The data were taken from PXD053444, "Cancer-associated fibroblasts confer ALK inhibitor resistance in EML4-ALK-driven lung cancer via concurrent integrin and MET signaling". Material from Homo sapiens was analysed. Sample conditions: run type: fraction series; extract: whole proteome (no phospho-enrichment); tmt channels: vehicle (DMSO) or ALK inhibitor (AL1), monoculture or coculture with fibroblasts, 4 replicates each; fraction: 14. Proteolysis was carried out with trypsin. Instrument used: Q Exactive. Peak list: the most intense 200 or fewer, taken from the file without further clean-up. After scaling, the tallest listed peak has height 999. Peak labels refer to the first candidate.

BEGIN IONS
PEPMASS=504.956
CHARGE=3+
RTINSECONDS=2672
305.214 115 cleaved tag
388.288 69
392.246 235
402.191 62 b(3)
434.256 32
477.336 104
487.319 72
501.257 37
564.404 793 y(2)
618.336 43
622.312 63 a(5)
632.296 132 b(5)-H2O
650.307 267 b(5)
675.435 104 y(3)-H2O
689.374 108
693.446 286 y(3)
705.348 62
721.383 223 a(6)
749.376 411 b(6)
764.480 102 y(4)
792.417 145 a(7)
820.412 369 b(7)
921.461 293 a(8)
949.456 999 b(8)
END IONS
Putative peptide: MNRFTVAELK(tmtpro)
Assignment confidence: secure
Mods: a TMTpro tag on K10; Bonds covered: 5 of 9; Protein match: Splicing factor 3B subunit 2 (SF3B2, Q13435); Residues: 457-466; Measured neutral mass: 1511.846 Da